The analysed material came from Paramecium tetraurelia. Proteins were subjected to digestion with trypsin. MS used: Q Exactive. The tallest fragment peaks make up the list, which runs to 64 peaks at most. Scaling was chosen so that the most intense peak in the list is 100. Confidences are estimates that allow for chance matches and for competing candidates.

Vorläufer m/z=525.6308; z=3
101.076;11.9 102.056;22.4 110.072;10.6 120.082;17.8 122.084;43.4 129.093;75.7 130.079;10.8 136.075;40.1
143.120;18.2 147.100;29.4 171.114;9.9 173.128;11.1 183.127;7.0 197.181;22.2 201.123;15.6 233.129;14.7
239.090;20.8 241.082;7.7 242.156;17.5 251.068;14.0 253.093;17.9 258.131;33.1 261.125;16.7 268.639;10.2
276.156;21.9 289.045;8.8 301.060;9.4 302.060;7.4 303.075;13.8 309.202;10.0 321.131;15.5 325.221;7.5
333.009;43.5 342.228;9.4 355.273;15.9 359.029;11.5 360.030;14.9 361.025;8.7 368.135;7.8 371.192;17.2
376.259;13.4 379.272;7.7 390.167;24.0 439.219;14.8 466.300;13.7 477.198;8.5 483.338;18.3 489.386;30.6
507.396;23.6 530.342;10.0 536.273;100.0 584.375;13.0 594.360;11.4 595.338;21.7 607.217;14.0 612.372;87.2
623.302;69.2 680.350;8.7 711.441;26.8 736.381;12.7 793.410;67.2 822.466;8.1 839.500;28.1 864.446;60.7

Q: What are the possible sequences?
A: KIIQEVAGLSPYEK - very strong

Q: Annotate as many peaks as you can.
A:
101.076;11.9[?] 102.056;22.4[Imm-E] 110.072;10.6[?] 120.082;17.8[?] 122.084;43.4[?] 129.093;75.7[?] 130.079;10.8[?] 136.075;40.1[Imm-Y]
143.120;18.2[internal VA-28] 147.100;29.4[?] 171.114;9.9[internal VA] 173.128;11.1[internal LS-28] 183.127;7.0[?] 197.181;22.2[?] 201.123;15.6[internal LS] 233.129;14.7[internal PY-28]
239.090;20.8[?] 241.082;7.7[?] 242.156;17.5[?] 251.068;14.0[?] 253.093;17.9[?] 258.131;33.1[?] 261.125;16.7[internal PY] 268.639;10.2[y4^2]
276.156;21.9[y2] 289.045;8.8[?] 301.060;9.4[?] 302.060;7.4[?] 303.075;13.8[?] 309.202;10.0[?] 321.131;15.5[?] 325.221;7.5[?]
333.009;43.5[?] 342.228;9.4[?] 355.273;15.9[b3] 359.029;11.5[?] 360.030;14.9[?] 361.025;8.7[?] 368.135;7.8[?] 371.192;17.2[internal IQE]
376.259;13.4[?] 379.272;7.7[?] 390.167;24.0[internal PYE] 439.219;14.8[y3] 466.300;13.7[b4-17] 477.198;8.5[internal SPYE] 483.338;18.3[?] 489.386;30.6[?]
507.396;23.6[?] 530.342;10.0[?] 536.273;100.0[y4] 584.375;13.0[a5] 594.360;11.4[b5-18] 595.338;21.7[?] 607.217;14.0[?] 612.372;87.2[b5]
623.302;69.2[y5] 680.350;8.7[?] 711.441;26.8[b6] 736.381;12.7[?] 793.410;67.2[y7] 822.466;8.1[b8-17] 839.500;28.1[b8] 864.446;60.7[y8]

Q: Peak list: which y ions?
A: y2, y3, y4, y5, y7 and y8.

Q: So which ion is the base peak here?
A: m/z 536.273 is identified as y4, representing the last 4 residues (PYEK), charge 1+.

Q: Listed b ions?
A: b3, b5, b6 and b8.